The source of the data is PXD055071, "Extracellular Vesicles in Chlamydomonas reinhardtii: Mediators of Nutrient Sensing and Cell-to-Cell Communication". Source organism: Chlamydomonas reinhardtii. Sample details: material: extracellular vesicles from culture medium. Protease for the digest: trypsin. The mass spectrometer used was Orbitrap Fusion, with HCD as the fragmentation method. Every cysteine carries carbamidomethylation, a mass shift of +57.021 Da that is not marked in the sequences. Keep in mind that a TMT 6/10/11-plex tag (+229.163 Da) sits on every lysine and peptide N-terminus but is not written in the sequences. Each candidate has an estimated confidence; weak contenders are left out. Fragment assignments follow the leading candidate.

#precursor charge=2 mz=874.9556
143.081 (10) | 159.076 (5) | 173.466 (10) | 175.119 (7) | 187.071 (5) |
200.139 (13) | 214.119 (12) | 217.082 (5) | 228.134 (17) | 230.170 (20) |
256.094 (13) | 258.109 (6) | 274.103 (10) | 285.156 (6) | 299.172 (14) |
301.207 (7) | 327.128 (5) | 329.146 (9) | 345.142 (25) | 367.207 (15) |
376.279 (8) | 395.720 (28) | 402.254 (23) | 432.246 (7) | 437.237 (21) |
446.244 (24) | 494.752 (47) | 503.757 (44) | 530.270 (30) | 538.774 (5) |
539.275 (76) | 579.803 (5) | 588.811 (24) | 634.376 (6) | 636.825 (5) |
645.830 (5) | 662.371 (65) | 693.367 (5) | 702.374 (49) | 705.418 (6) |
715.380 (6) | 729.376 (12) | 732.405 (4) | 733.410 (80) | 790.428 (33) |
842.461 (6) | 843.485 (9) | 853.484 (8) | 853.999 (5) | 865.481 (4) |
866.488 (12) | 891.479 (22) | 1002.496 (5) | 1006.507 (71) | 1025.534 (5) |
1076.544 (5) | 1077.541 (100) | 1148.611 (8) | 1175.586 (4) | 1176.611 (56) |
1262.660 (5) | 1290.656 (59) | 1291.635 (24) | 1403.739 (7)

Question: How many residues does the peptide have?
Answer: Residues: 16.

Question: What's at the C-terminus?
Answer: It is asparagine (N).

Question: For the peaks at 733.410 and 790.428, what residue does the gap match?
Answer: The distance between the peaks is 57.018, which fits the residue mass of glycine (G), 57.021.

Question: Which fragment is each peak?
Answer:
m/z 301.207: b1 +A
m/z 402.254: b2 +T
m/z 662.371: b4 +PY
m/z 733.410: b5 +A
m/z 790.428: b6 +G
m/z 891.479: b7 +T
m/z 1006.507: b8 +D
m/z 1077.541: b9 +A
m/z 1176.611: b10 +V
m/z 1290.656: b11 +N
m/z 1403.739: b12 +I
m/z 187.071: y2-NH3
m/z 258.109: y3-NH3
m/z 329.146: y4-NH3
m/z 634.376: a4
m/z 705.418: a5
m/z 1148.611: a10
m/z 1262.660: a11
m/z 143.081: internal AA
m/z 159.076: internal GT
m/z 200.139: internal NI-CO
m/z 214.119: internal VN
m/z 217.082: internal TD
m/z 228.134: internal NI
m/z 256.094: internal GTD-H2O
m/z 274.103: internal GTD
m/z 285.156: internal AVN
m/z 299.172: internal NIA
m/z 345.142: internal AGTD
m/z 230.170: whole tag

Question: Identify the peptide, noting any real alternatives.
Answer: ATPYAGTDAVNIAAAN
Reliability: very high

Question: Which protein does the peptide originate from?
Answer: Uncharacterized protein (CHLRE_09g392867v5, A0A2K3DCH9), residues 3055 to 3070; the same sequence is also encoded elsewhere (other genes: 1).

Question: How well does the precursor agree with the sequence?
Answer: +1.3 ppm, based on a calculated m/z of 874.9545.

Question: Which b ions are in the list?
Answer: b1, b2, b4, b5, b6, b7, b8, b9, b10, b11 and b12.

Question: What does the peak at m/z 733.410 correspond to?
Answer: At m/z 733.410 the ion is b5, which denotes the first 5 residues (ATPYA), charge 1+.